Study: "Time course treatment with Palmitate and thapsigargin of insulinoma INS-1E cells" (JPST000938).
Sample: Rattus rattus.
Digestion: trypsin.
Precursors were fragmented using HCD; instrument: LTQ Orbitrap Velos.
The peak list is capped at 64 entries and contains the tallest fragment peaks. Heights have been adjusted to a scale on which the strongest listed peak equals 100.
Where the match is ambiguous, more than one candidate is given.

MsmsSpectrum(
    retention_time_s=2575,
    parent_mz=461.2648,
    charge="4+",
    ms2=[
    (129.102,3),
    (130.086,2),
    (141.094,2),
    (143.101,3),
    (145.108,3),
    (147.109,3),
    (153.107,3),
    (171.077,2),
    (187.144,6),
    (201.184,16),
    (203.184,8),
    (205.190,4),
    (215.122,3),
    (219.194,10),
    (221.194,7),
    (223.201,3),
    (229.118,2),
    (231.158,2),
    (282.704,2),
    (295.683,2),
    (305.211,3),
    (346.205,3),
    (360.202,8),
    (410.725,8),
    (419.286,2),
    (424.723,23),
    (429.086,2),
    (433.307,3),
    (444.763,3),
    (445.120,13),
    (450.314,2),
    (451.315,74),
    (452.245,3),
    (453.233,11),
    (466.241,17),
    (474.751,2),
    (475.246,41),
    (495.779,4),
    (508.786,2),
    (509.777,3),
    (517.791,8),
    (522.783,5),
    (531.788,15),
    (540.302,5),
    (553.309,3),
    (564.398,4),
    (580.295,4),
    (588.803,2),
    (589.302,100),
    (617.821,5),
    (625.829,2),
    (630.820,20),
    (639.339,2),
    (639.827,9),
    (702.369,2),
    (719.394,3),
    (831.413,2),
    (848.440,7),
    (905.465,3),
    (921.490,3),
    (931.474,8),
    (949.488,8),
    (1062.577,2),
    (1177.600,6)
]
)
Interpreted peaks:
- y1, 451.315
- y2, 564.398
- y2++, 282.704
- b1++, 231.158
- b2++, 295.683
- b3, 719.394
- b3++, 360.202
- b4, 848.440
- b4++, 424.723
- b5, 949.488
- b5++, 475.246
- b6, 1062.577
- b6++, 531.788
- b7, 1177.600
- b7++, 589.302
- b8++, 639.827
- y1-H2O, 433.307
- b3-NH3, 702.369
- b4-NH3, 831.413
- b5-H2O, 931.474
- b5-H2O++, 466.241
- b6-H2O++, 522.783
- b7-H2O++, 580.295
- b8-H2O++, 630.820
- a5, 921.490
- int LD, 229.118
- whole tag, 305.211
Sequence: (itraq8)-REEETLDTIK(itraq8)
Posterior probability: 0.99
Runners-up: none close
Calculated mass: 1841.0356 Da; Explained intensity: 69%; Cleavages seen: 9 of 9; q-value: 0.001; Neutral mass: 1841.030 Da; Residues the ladder does not order: none